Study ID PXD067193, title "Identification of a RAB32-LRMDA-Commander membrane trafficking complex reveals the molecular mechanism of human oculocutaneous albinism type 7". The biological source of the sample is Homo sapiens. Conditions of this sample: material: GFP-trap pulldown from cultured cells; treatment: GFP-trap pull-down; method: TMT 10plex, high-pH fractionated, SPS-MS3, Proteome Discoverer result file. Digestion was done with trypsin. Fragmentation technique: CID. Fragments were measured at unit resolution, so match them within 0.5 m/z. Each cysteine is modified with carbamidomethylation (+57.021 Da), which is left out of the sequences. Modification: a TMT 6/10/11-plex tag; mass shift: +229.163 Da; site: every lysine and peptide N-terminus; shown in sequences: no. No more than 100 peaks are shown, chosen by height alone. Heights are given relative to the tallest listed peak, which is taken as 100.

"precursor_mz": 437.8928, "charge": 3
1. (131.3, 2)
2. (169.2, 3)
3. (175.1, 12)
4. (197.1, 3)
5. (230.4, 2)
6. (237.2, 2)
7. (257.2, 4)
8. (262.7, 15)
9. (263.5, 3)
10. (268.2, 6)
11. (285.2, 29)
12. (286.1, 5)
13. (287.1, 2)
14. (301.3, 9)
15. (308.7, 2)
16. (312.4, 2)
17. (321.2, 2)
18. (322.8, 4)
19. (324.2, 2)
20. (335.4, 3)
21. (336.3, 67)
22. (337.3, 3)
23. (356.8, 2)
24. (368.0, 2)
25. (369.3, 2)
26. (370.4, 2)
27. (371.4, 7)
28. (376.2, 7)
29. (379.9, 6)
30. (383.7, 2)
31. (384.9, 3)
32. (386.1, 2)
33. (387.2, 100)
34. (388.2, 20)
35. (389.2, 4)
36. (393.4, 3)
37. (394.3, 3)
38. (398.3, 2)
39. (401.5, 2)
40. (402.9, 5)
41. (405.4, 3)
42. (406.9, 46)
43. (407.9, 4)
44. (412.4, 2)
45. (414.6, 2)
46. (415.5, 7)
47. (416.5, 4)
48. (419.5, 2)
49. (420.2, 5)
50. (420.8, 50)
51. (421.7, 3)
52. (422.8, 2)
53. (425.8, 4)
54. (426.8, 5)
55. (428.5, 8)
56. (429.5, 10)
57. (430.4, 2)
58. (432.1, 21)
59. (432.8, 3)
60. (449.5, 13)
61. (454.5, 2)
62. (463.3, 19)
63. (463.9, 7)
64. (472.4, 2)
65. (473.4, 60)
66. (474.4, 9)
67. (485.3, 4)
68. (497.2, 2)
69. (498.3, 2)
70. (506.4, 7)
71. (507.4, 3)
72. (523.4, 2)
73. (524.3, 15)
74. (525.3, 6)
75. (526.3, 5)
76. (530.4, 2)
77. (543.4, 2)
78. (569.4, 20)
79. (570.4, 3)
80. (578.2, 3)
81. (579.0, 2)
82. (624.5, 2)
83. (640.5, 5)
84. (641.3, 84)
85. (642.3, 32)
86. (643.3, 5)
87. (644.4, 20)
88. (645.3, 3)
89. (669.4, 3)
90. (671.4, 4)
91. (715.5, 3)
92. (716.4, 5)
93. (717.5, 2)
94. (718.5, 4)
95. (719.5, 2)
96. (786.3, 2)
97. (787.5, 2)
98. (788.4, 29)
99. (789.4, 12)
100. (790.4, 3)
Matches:
1) APQDFHPDR, near certain, 99%
Mods: only the fixed ones
Elemental formula: C55[13C]4H87N16[15N]O17
Calculated monoisotopic mass: 1310.6570 Da
Share of listed intensity explained: 49%
Bonds covered: 6 of 8
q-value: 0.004
Protein match: Filamin-A (FLNA, P21333)
Position in protein: 666-674
Residues whose order the peaks leave open: P2-Q3, P7-D8
Fragment assignments: 175.1 y1 | 387.2 y3 | 524.3 y4 | 262.7 y4^2 | 671.4 y5 | 336.3 y5^2 | 786.3 y6 | 301.3 b1 | 641.3 b4 | 788.4 b5 | 463.3 b6^2 | 569.4 b8^2 | 432.1 prec-18^3 | 388.2 y3 M+1 | 525.3 y4 M+1 | 642.3 b4 M+1 | 789.4 b5 M+1